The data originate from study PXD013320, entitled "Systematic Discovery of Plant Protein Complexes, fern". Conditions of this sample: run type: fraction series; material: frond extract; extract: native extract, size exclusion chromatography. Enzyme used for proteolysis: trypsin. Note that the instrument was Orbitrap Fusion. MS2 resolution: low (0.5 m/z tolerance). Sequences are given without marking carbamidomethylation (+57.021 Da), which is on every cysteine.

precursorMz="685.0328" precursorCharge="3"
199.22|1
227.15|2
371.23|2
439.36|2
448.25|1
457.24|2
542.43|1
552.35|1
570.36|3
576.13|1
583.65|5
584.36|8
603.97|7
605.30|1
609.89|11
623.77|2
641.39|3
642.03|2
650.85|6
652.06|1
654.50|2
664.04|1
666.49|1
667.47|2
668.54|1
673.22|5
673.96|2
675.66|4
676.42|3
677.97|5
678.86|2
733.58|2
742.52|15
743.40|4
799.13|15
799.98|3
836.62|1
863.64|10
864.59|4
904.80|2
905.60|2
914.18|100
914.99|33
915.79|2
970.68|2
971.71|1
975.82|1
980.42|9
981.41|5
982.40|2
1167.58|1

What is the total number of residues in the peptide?
18 residues in total.

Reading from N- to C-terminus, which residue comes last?
It is lysine (K).

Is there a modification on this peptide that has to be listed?
Modifications to report: none.

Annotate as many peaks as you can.
b2 227.15, y16+++ 609.89, y12++ 677.97, y13++ 742.52, y14++ 799.13, y15++ 863.64, y16++ 914.18, y17++ 970.68

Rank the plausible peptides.
LITEIESQEDHAVQTVLK
Probability correct: 99%

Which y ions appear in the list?
y12, y13, y14, y15, y16 and y17.